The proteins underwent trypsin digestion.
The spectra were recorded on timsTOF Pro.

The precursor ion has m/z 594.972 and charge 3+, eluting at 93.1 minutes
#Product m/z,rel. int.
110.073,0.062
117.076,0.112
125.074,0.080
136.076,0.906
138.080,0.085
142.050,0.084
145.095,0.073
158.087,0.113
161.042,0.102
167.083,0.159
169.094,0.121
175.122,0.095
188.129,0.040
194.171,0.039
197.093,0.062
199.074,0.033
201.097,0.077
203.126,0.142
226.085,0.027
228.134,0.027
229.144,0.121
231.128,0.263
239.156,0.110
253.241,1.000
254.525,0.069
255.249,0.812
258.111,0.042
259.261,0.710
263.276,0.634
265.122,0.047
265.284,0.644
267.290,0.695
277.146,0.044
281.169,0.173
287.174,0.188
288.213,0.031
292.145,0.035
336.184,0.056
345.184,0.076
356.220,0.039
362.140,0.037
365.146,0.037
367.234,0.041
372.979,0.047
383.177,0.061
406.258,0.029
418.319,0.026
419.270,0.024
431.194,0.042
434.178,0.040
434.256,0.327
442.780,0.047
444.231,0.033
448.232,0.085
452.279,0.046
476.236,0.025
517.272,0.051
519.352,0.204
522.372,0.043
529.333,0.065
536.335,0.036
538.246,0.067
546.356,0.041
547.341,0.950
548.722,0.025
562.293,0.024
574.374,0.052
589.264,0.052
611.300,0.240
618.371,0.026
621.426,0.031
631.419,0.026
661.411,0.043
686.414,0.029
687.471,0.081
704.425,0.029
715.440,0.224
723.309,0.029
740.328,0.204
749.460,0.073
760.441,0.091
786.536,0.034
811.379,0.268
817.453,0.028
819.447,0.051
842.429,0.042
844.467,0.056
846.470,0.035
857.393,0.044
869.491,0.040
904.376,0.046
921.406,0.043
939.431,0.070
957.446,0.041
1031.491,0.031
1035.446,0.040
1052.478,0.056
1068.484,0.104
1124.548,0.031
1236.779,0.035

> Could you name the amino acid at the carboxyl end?
R = arginine.

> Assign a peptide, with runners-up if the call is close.
[TMTpro]-ELPAEQAEYC[Carbamidomethyl]IR
Assignment confidence: 0.99

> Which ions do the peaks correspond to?
immonium Y at 136.076 | y1 at 175.122 | a1 at 406.258 | b1 at 434.256 | y3 at 448.232 | a2 at 519.352 | b2-H2O at 529.333 | b2 at 547.341 | y4 at 611.300 | b4 at 715.440 | y5-NH3 at 723.309 | y5 at 740.328 | y6 at 811.379 | b5 at 844.467 | y7 at 939.431 | y8 at 1068.484